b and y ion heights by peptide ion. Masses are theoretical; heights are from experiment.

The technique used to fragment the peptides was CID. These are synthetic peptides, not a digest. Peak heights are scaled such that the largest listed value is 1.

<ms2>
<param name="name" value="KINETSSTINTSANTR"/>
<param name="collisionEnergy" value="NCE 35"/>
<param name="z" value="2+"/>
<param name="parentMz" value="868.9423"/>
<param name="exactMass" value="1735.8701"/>
<mz>276.1666 356.2292 390.2096 461.2467 485.2718 548.2787 586.3195 638.8226 649.3264 673.3515 731.3626 748.3528 760.3835 763.3693 781.8865 804.8948 861.4312 876.4534 974.5153 977.5010 1064.5331 1088.5582 1151.5651 1189.6060 1252.6128 1276.6379 1347.6750 1381.6554 1461.7180 1495.6984 1562.7656 1608.7823</mz>
<intensity>0.027 0.027 0.067 0.107 0.080 0.240 0.093 0.027 0.347 0.093 0.027 0.027 0.093 1.000 0.013 0.093 0.293 0.347 0.267 0.493 0.640 0.120 0.933 0.080 0.840 0.067 0.053 0.213 0.040 0.507 0.027 0.147</intensity>
<annotation>"y2" "b3" "y3" "y4" "b4" "y5" "b5" "b12^2" "y6" "b6" "b14^2" "y14^2" "b7" "y7" "b15^2" "y15^2" "b8" "y8" "b9" "y9" "y10" "b10" "y11" "b11" "y12" "b12" "b13" "y13" "b14" "y14" "b15" "y15"</annotation>
</ms2>

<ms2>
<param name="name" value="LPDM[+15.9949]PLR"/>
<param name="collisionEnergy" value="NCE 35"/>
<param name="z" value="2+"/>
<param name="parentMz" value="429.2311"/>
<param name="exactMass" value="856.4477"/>
<mz>175.1190 211.1441 324.1627 326.1711 372.6891 385.2558 473.2065 532.2912 647.3181 683.3433 744.3709</mz>
<intensity>0.010 0.030 0.020 0.020 1.000 0.070 0.030 0.050 0.140 0.020 0.080</intensity>
<annotation>"y1" "b2" "y5^2" "b3" "y6^2" "y3" "b4" "y4" "y5" "b6" "y6"</annotation>
</ms2>

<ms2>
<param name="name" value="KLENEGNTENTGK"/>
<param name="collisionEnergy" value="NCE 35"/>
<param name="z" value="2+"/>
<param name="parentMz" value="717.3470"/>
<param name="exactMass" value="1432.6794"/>
<mz>242.1863 305.1819 371.2289 393.1931 419.2249 485.2718 548.2675 596.7574 614.3144 615.7835 644.2942 649.3151 653.2995 671.3359 763.3581 785.3788 820.3795 886.4265 949.4221 1015.4691 1063.4651 1129.5120 1192.5077 1230.5597 1287.5812 1305.5917</mz>
<intensity>0.069 0.241 0.138 0.034 0.793 0.207 0.276 0.034 0.379 0.103 0.069 0.345 0.172 0.138 0.138 0.276 1.000 0.138 0.517 0.586 0.621 0.483 0.414 0.517 0.379 0.621</intensity>
<annotation>"b2" "y3" "b3" "b7^2" "y4" "b4" "y5" "y11^2" "b5" "b11^2" "b12^2" "y6" "y12^2" "b6" "y7" "b7" "y8" "b8" "y9" "b9" "y10" "b10" "y11" "b11" "b12" "y12"</annotation>
</ms2>